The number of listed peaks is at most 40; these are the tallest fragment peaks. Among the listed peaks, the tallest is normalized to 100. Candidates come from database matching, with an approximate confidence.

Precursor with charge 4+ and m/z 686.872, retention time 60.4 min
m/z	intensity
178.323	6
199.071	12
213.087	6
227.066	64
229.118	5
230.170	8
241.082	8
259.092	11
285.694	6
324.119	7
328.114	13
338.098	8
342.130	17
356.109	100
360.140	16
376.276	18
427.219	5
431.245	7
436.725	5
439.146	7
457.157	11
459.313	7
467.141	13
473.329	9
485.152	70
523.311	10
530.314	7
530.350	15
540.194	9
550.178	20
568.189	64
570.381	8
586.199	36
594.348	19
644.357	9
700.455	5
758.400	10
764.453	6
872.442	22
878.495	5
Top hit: (+229.16)-SNVNNNPGSITPTVELNGLAM(+15.99)K(+229.16) (90%)
Chemical formula: C111[13C]8H200N30[15N]2O39S | Theoretical neutral mass: 2743.4580 Da | Intensity explained: 22% | Backbone bonds with an ion: 10 of 21 | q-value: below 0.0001 | Protein's organism: Mus musculus | Order not fixed by the main ion series: S1-N2, P7-L16, G18-L19
Ion assignments: 872.442 is b6, 594.348 is y3, 376.276 is y1, 530.350 is y3-CH4SO, 758.400 is b5, 523.311 is y2, 644.357 is b4, 230.170 is cleaved tag, 459.313 is y2-CH4SO, 431.245 is b2, 530.314 is b3, 764.453 is y5, 878.495 is y6, 700.455 is y5-CH4SO

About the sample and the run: Sample: Mus musculus. Sample details: strain: C57BL/6J; material: quadriceps muscle; extract: TiO2 phosphopeptide enrichment (acetyl-lysine flow-through); sex: male; mixed groups: young, aged, aged + Corylin, pooled reference. Digested with trypsin. Instrument: Orbitrap Fusion Lumos.